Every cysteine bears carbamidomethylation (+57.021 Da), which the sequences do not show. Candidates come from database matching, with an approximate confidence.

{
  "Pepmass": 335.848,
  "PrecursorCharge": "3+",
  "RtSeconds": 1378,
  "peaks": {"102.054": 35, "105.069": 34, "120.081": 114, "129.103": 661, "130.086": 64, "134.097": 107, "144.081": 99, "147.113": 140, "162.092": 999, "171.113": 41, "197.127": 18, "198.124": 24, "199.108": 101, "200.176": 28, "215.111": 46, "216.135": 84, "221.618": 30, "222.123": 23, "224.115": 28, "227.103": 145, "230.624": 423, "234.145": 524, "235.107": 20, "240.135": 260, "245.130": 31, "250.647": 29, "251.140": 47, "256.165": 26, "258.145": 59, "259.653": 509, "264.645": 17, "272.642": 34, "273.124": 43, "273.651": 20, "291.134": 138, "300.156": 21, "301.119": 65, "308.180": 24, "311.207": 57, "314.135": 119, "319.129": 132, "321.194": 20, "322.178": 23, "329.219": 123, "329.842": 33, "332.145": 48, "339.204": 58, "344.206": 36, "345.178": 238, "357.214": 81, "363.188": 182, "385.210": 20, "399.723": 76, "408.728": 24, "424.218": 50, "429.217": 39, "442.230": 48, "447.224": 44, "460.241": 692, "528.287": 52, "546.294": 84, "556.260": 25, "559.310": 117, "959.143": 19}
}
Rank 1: (+42.01)-FEKVPESK
Probability: 0.99
Molecular formula: C46H72N10O15
Bonds covered: 7 of 7
From protein: Thyroglobulin (TG, P01266)
Residues: 1571-1578
Species: Homo sapiens
Peak assignments:
- y1 +K, 147.11
- y2 +S, 234.15
- y3 +E, 363.19
- y4 +P, 460.24
- y4++, 230.62
- y5 +V, 559.31
- y6++ +K, 344.21
- y7++ +E, 408.73
- b2 +(+42.01)-FE, 319.13
- b3 +K, 447.22
- b3++, 224.12
- b4 +V, 546.29
- b4++, 273.65
- b5++ +P, 322.18
- y1-H2O, 129.10
- y1-NH3, 130.09
- y2-H2O, 216.14
- y3-H2O, 345.18
- y4-H2O, 442.23
- y4-H2O++, 221.62
- y7-H2O++, 399.72
- b2-H2O, 301.12
- b3-H2O, 429.22
- b3-H2O++, 215.11
- b4-H2O, 528.29
- b4-H2O++, 264.65
- a1, 162.09
- a2, 291.13
- parent-H2O+++, 329.84
- int(VP), 197.13
- int(PE-CO), 199.11
- int(PE), 227.10
- int(EK-H2O), 240.14
- int(EK), 258.15
- int(PES), 314.14
- int(EKV-H2O), 339.20
- int(EKV), 357.21
- imm(E), 102.05
- imm(F), 120.08

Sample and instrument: Organism: Homo sapiens. Proteins were cut into peptides with trypsin. Acquired with HCD fragmentation.